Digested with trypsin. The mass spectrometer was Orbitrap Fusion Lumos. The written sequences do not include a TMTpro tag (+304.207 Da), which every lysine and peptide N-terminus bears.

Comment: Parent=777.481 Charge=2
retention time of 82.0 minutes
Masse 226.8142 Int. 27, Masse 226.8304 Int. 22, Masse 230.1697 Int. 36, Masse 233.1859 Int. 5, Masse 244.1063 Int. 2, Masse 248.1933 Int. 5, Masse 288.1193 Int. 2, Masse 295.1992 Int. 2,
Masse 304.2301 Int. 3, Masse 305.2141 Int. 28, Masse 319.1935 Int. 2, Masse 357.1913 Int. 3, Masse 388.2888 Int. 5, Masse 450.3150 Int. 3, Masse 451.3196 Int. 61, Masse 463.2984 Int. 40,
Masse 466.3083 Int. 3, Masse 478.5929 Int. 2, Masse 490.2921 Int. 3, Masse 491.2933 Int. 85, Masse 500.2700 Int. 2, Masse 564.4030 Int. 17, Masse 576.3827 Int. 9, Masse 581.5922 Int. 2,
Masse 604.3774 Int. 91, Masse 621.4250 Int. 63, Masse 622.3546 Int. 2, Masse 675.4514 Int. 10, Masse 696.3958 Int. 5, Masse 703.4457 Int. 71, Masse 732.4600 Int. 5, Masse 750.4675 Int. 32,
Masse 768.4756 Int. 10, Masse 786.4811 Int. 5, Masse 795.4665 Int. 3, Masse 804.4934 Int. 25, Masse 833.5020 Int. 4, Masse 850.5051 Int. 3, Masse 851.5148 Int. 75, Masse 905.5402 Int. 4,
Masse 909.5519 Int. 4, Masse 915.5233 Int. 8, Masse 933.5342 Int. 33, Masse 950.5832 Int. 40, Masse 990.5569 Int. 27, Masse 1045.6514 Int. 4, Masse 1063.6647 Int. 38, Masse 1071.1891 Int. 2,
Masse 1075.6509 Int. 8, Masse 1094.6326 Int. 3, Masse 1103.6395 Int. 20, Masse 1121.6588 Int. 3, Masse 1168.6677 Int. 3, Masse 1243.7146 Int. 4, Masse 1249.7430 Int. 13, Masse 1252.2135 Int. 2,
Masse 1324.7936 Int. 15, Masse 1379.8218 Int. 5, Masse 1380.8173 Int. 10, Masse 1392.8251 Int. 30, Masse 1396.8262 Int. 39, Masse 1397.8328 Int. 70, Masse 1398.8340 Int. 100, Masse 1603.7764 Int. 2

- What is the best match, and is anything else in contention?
  WLVTEGLK
Probability: 0.99

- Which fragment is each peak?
  - internal TEG, 288.12
- whole tag, 305.21
- y1, 451.32
- a1, 463.30
- b1, 491.29
- y2, 564.40
- a2, 576.38
- b2, 604.38
- y3, 621.43
- a3, 675.45
- b3, 703.45
- y4-H2O, 732.46
- y4, 750.47
- precursor-H2O²⁺, 768.48
- b4-H2O, 786.48
- b4, 804.49
- y5-H2O, 833.50
- y5, 851.51
- a5, 905.54
- b5-H2O, 915.52
- b5, 933.53
- y6, 950.58
- b6, 990.56
- y7-H2O, 1045.65
- y7, 1063.66
- a7, 1075.65
- b7, 1103.64

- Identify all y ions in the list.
  y1, y2, y3, y4, y5, y6 and y7.

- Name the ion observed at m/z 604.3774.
  m/z 604.3774, ion b2, the first 2 residues (WL), charge 1+.

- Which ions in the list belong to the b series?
  b1, b2, b3, b4, b5, b6 and b7.